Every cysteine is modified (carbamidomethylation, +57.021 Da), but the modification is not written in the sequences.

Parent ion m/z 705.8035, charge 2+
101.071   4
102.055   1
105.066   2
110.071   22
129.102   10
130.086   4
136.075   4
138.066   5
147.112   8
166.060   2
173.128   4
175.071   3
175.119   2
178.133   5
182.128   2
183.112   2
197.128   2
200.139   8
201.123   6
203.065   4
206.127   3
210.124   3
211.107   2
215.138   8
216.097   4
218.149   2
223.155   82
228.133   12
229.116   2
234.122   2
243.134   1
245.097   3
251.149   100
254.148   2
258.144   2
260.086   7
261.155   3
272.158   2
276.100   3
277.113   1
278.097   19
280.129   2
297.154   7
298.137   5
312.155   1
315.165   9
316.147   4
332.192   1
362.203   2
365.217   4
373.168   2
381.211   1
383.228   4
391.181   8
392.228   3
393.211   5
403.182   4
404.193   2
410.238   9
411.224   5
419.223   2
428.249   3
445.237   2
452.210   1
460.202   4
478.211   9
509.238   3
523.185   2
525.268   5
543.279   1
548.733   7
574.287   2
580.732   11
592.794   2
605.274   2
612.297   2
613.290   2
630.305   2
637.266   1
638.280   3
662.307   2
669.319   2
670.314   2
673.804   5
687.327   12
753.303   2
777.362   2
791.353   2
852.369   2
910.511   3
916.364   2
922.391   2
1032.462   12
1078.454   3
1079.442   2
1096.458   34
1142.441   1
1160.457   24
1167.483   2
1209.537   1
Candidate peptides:
1) HLPM[Oxidation]YDEM[Oxidation]SQK	99%
Mods: oxidation on M4 and oxidation on M8
Mass error: -2.2 ppm
Bonds covered: 7 of 10
Precursor neutral mass: 1409.592 Da
Assigned peaks: [(147.11, "y1"), (362.20, "y3"), (509.24, "y4"), (638.28, "y5"), (753.30, "y6"), (916.36, "y7"), (1160.46, "y9"), (580.73, "y9++"), (251.15, "b2"), (129.10, "y1-H2O"), (130.09, "y1-NH3"), (258.14, "y2-NH3"), (445.24, "y4-CH4SO"), (852.37, "y7-CH4SO"), (1096.46, "y9-CH4SO"), (1142.44, "y9-H2O"), (548.73, "y9-CH4SO++"), (1209.54, "y10-CH4SO"), (223.16, "a2"), (673.80, "precursor-CH4SO++"), (216.10, "internal SQ"), (245.10, "internal PM[Oxidation]"), (523.19, "internal PM[Oxidation]YD"), (101.07, "imm Q"), (102.06, "imm E"), (110.07, "imm H"), (136.08, "imm Y")]

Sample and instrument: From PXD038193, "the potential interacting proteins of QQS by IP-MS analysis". Sample organism: Arabidopsis thaliana. Conditions of this sample: material: anthers; time: flower stage 12-15; genotype: wild type; extract: anti-FLAG immunoprecipitation. Digest: trypsin. The spectra come from LTQ, and fragmentation was by HCD.